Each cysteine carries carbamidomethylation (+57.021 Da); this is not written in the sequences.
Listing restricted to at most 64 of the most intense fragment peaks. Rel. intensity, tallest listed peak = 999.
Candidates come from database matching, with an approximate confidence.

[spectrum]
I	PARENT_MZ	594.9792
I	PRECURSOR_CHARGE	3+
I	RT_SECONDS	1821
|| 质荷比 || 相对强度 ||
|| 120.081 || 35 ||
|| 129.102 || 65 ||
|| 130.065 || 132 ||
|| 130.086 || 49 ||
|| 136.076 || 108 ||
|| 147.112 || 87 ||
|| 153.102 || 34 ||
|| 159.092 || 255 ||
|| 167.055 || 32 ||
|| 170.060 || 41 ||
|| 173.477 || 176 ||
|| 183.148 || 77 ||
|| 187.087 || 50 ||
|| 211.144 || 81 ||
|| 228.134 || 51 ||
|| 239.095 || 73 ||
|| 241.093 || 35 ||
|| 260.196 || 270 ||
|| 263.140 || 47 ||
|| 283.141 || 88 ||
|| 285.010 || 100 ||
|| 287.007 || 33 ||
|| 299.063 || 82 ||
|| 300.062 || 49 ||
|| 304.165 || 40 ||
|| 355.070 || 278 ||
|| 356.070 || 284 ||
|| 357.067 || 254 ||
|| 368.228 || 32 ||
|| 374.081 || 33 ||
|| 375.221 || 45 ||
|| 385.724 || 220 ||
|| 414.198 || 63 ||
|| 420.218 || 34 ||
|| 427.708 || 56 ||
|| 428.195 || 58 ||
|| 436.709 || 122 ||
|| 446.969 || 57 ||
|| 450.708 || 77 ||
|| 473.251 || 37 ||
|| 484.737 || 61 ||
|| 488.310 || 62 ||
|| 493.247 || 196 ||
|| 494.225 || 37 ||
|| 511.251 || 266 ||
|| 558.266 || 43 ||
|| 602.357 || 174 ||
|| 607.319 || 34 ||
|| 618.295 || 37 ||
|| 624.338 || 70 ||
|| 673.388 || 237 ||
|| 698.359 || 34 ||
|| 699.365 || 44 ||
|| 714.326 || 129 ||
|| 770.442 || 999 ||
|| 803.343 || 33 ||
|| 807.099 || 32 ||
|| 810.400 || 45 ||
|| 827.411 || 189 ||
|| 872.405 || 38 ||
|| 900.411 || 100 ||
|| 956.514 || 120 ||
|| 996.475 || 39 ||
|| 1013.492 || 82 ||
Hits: {"LPMNK(gg)EWPANLDLK": "99%"}
PTMs: a diglycine remnant of ubiquitin on K5
Error: +1.3 ppm
Intensity explained: 56%
Cleavages seen: 10 of 13
Source protein: Carbamoyl-phosphate synthase [ammonia], mitochondrial (Cps1, Q8C196)
Protein positions: 827-840
Organism: Mus musculus
Residues the ladder does not order: L1-P2, M3-K5
Peak annotations: 129.102 is y1-H2O | 130.086 is y1-NH3 | 147.112 is y1 | 159.092 is W immonium | 183.148 is a2 | 211.144 is b2 | 228.134 is internal NL | 260.196 is y2 | 283.141 is internal PAN | 375.221 is y3 | 385.724 is y7++ | 414.198 is internal ANLD | 488.310 is y4 | 511.251 is internal PANLD | 558.266 is internal K(gg)EW | 602.357 is y5 | 624.338 is internal PANLDL | 673.388 is y6 | 698.359 is b5 | 714.326 is internal PMNK(gg)E | 770.442 is y7 | 810.400 is b13-NH3++ | 827.411 is b6 | 956.514 is y8 | 996.475 is b7-NH3 | 1013.492 is b7

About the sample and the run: The sample material stems from Mus musculus. Tissue ground in liquid nitrogen, lysed in 8 M urea with protease inhibitors and sonicated; proteins digested and ubiquitinated peptides enriched for label-free quantitative ubiquitomics on an Orbitrap Fusion. Conditions of this sample: material: liver tissue; health: tumour-adjacent tissue. Proteins were proteolysed with trypsin. Instrument used: Orbitrap Fusion. Fragmentation used: HCD.